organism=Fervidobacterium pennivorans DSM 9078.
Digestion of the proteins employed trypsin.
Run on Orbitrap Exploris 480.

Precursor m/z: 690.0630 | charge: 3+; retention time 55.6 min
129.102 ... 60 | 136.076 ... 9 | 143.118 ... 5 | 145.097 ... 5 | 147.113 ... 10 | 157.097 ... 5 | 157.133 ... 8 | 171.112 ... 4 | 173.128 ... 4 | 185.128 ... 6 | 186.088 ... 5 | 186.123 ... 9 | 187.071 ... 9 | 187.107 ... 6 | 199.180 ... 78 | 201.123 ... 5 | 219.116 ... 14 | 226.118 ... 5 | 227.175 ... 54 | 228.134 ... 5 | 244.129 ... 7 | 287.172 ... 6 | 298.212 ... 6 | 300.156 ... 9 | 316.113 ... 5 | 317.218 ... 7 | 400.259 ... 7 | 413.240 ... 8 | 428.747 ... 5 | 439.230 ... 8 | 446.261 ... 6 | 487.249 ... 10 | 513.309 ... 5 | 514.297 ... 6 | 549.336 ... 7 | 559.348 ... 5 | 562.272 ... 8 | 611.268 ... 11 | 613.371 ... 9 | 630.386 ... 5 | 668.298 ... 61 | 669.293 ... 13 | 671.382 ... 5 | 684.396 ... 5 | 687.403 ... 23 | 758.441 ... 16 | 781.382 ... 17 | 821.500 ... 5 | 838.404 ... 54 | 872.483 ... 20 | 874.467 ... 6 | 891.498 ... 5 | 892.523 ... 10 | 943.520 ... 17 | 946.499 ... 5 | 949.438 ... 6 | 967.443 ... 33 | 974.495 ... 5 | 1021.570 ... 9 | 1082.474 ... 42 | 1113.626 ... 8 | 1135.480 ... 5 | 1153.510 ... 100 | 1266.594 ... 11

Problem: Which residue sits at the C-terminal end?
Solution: It is lysine (K).

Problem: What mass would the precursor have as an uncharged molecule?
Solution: From (m/z − 1.00728) × 3 we get 2067.167 Da.

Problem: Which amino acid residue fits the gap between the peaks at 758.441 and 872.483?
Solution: The gap amounts to 114.042; the matching residue is asparagine (N) at residue mass 114.043.

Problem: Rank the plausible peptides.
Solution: TGKINVKDVGLANAGAIEGLK
Certainty: 0.99

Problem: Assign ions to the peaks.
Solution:
m/z 147.113: y1
m/z 317.218: y3
m/z 446.261: y4
m/z 559.348: y5
m/z 630.386: y6
m/z 687.403: y7
m/z 758.441: y8
m/z 872.483: y9
m/z 943.520: y10
m/z 1113.626: y12
m/z 287.172: b3
m/z 400.259: b4
m/z 514.297: b5
m/z 613.371: b6
m/z 428.747: b8²⁺
m/z 129.102: y1-H2O

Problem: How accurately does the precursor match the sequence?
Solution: Referenced to the computed m/z of 690.0635, the error is -0.8 ppm.